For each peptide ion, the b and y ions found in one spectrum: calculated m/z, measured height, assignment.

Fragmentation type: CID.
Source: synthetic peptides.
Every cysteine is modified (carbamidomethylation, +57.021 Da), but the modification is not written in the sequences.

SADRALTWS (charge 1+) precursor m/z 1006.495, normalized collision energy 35
430.204 11 b4
501.242 4 b5
614.326 5 b6
715.373 16 b7
733.399 100 y6
848.426 7 y7
901.453 65 b8
919.463 25 y8

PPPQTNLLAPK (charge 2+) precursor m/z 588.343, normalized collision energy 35
195.113 2 b2
244.166 14 y2
315.203 4 y3
420.224 2 b4
428.287 1 y4
442.764 1 y8(2+)
491.290 45 y9(2+)
521.272 1 b5
539.816 100 y10(2+)
541.371 2 y5
748.399 2 b7
756.461 7 y7
861.483 5 b8
884.520 2 y8
932.520 25 b9
981.573 26 y9
1078.625 2 y10

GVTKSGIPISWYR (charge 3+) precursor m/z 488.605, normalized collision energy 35
157.097 1 b2
258.145 2 b3
262.634 1 y3(2+)
306.150 12 y4(2+)
322.192 3 b7(2+)
338.182 6 y2
370.719 39 b8(2+)
386.240 4 b4
411.219 100 y6(2+)
427.261 28 b9(2+)
467.761 3 y7(2+)
470.777 15 b10(2+)
473.272 2 b5
524.262 11 y3
563.816 1 b11(2+)
611.294 51 y4
643.377 56 b7
645.348 4 b12(2+)
654.359 25 y11(2+)
724.378 6 y5
821.430 6 y6
853.514 5 b9

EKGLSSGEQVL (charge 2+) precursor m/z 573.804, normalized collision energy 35
231.170 17 y2
258.145 8 b2
315.166 5 b3
359.229 7 y3
394.693 2 b8(2+)
428.250 18 b4
458.722 14 b9(2+)
488.271 4 y4
508.256 100 b10(2+)
509.282 21 y10(2+)
515.282 17 b5
545.293 13 y5
602.314 7 b6
632.325 21 y6
659.336 7 b7
719.357 40 y7
788.378 11 b8
832.441 1 y8
889.463 19 y9
916.437 37 b9
1015.505 14 b10
1017.557 4 y10

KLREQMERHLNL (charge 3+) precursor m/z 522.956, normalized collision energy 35
246.145 15 y2
326.698 4 y5(2+)
359.229 4 y3
398.287 4 b3
456.740 19 y7(2+)
458.239 15 b7(2+)
496.288 7 y4
527.330 4 b4
536.290 7 b8(2+)
604.819 30 b9(2+)
655.389 19 b5
661.362 100 b10(2+)
663.341 19 y10(2+)
718.383 96 b11(2+)
719.883 93 y11(2+)
781.432 4 y6
915.472 11 b7

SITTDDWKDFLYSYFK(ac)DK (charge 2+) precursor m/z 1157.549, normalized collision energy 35
432.245 19 y3
518.246 6 b5
579.314 33 y4
605.275 1 b10(2+)
633.273 12 b6
684.330 3 y10(2+)
742.377 28 y5
743.348 11 b12(2+)
748.377 5 y11(2+)
819.352 11 b7
829.409 83 y6
841.417 26 y12(2+)
868.396 2 b14(2+)
898.930 20 y13(2+)
941.930 2 b15(2+)
947.447 5 b8
956.444 13 y14(2+)
992.472 96 y7
1006.967 27 y15(2+)
1026.983 5 b16(2+)
1057.491 29 y16(2+)
1062.474 44 b9
1084.497 10 b17(2+)
1105.556 42 y8
1114.033 10 y17(2+)
1209.542 25 b10
1252.625 55 y9
1322.626 35 b11
1367.652 100 y10
1485.690 31 b12
1495.747 47 y11
1572.722 11 b13
1681.826 55 y12
1735.785 9 b14
1796.853 13 y13
1882.853 6 b15
1911.880 5 y14

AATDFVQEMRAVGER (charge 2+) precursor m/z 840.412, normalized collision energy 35
304.162 1 y2
359.156 3 b4
361.183 3 y3
409.719 3 y7(2+)
460.251 7 y4
506.225 3 b5
531.289 13 y5
538.269 3 y9(2+)
587.803 5 y10(2+)
605.293 2 b6
660.324 2 b12(2+)
661.338 100 y11(2+)
687.390 2 y6
688.835 1 b13(2+)
718.851 12 y12(2+)
733.352 2 b7
753.356 1 b14(2+)
769.375 4 y13(2+)
804.894 2 y14(2+)
818.430 37 y7
862.394 3 b8
947.473 1 y8
1075.531 2 y9
1149.536 6 b10
1220.573 3 b11
1319.641 7 b12
1376.663 2 b13
1436.695 1 y12
1505.705 22 b14

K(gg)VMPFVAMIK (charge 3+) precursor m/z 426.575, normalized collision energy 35
130.602 2 y2(2+)
147.113 2 y1
231.641 5 y4(2+)
237.131 6 b3(2+)
260.197 5 y2
281.175 27 y5(2+)
285.657 3 b4(2+)
342.214 21 b2
354.709 2 y6(2+)
359.191 20 b5(2+)
391.237 24 y3
403.236 82 y7(2+)
408.725 76 b6(2+)
444.244 19 b7(2+)
462.274 100 y4
468.756 7 y8(2+)
473.254 33 b3
509.764 42 b8(2+)
518.290 2 y9(2+)
561.343 54 y5
566.306 10 b9(2+)
570.307 11 b4
708.411 5 y6
717.375 41 b5
805.464 17 y7
816.444 3 b6

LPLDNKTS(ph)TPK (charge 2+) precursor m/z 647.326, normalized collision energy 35
211.144 7 b2
244.166 28 y2
307.133 4 y5(2+)
324.228 7 b3
341.200 4 b6(2+)
345.213 18 y3
371.181 2 y6(2+)
428.202 4 y7(2+)
439.255 41 b4
475.223 1 b8(2+)
485.716 5 y8(2+)
512.212 8 y4
525.747 33 b9(2+)
542.258 97 y9(2+)
574.273 13 b10(2+)
590.784 100 y10(2+)
613.259 13 y5
681.393 35 b6
741.354 8 y6
782.441 8 b7
855.397 28 y7
949.439 5 b8
970.424 21 y8
1050.487 16 b9
1083.508 16 y9
1147.539 5 b10
1180.561 1 y10

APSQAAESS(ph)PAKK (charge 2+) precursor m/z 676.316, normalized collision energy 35
256.129 2 b3
275.208 1 y2
346.245 2 y3
384.188 4 b4
443.298 15 y4
455.225 11 b5
484.726 4 y9(2+)
526.262 5 b6
548.755 5 y10(2+)
592.271 100 y11(2+)
603.264 7 b12(2+)
610.296 6 y5
640.798 20 y12(2+)
655.305 20 b7
697.328 8 y6
742.337 3 b8
826.371 4 y7
897.408 20 y8
909.335 1 b9
968.445 2 y9
1077.425 3 b11
1096.503 2 y10
1183.535 3 y11
1205.520 3 b12

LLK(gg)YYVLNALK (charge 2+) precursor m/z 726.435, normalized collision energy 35
260.197 2 y2
331.234 2 y3
445.277 10 y4
469.313 41 b3
558.361 15 y5
613.351 100 y9(2+)
632.377 16 b4
657.429 15 y6
669.893 25 y10(2+)
795.440 7 b5
820.493 34 y7
894.508 9 b6
983.556 63 y8
1007.592 9 b7
1121.635 1 b8
1192.672 4 b9
1225.694 10 y9
1305.757 5 b10

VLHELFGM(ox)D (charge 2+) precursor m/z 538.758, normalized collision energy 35
213.160 2 b2
281.080 18 y2
338.102 48 y3
350.219 13 b3
370.211 1 b6(2+)
398.721 6 b7(2+)
432.681 1 y7(2+)
472.239 80 b8(2+)
479.261 11 b4
485.170 59 y4
489.223 2 y8(2+)
592.345 58 b5
598.254 7 y5
727.297 7 y6
739.414 100 b6
796.435 38 b7
864.356 7 y7
943.471 11 b8
977.440 1 y8